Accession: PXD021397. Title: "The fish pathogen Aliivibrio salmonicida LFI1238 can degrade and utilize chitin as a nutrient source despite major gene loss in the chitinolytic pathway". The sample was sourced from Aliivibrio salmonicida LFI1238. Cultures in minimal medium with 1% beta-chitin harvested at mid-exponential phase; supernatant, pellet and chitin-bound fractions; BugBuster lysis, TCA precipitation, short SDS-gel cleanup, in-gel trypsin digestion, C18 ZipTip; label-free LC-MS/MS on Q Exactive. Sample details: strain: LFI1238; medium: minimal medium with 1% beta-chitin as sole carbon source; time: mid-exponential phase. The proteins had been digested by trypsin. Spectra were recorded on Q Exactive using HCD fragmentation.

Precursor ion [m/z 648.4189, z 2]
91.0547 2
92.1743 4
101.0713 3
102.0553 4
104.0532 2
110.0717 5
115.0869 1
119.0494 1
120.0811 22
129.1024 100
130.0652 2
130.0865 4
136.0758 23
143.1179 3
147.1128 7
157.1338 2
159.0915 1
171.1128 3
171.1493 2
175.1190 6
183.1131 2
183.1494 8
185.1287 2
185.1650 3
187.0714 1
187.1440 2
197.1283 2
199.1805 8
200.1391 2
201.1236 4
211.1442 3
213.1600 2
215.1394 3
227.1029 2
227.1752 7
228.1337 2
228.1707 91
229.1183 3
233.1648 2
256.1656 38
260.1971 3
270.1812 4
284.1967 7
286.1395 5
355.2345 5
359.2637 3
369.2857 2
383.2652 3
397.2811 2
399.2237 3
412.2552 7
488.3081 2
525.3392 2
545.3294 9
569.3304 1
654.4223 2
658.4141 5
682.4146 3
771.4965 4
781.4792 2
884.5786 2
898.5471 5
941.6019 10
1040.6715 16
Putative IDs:
1. [Carbamidomethyl]-VVVGLLLGEVIK	0.70
Neutral mass: 1294.823 Da
Matched peaks:
a1 129.10
a2 228.17
b2 256.17
y10 1040.67
y9 941.60
y5 545.33
int. LL-CO 199.18
int. GLL 284.20
y1 147.11
b4 412.26
int. LL 227.18
y6 658.41
int. GEV 286.14
b3 355.23
y7 771.50
y1-NH3 130.09
int. EV-CO 201.12
imm E 102.06
int. VGL 270.18
int. VI-CO 185.17
y2 260.20
int. GL-CO 143.12
int. GL 171.11
int. EV 229.12
y3 359.26
int. LGEV 399.22
int. VGLL 383.27
y4 488.31
y8 884.58
b5 525.34
int. GLLL 397.28
int. VI 213.16
int. GE 187.07